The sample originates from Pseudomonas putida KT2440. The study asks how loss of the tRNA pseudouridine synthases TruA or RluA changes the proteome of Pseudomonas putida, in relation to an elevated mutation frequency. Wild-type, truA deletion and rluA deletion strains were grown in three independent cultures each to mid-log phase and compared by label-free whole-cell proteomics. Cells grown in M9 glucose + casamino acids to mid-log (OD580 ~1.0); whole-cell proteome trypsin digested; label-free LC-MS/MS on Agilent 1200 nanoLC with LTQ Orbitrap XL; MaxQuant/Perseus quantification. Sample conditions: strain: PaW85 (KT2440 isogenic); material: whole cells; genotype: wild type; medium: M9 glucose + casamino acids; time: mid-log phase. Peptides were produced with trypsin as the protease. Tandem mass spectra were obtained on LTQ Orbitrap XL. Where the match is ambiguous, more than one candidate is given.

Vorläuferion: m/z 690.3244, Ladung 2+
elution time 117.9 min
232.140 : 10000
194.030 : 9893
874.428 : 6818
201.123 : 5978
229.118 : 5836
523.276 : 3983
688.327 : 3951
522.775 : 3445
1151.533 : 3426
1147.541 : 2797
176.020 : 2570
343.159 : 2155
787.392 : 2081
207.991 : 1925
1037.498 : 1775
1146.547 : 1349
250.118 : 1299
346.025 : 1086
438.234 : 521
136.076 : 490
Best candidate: VENYSVSYSGFK
Posterior probability: 99%
Alternative assignments: none in contention
Elemental formula: C63H90N14O21 | Calculated monoisotopic mass: 1378.6405 Da | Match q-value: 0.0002 | Species: Pseudomonas putida | Observed mass: 1378.634 Da | Order taken from the database: V1-E2, S7-Y8, S9-K12
Annotation:
y4 438.234
y6 +SY 688.327
y7 +V 787.392
y8 +S 874.428
y9 +Y 1037.498
y10 +N 1151.533
b2 +VE 229.118
b3 +N 343.159
a2 201.123
immonium Y 136.076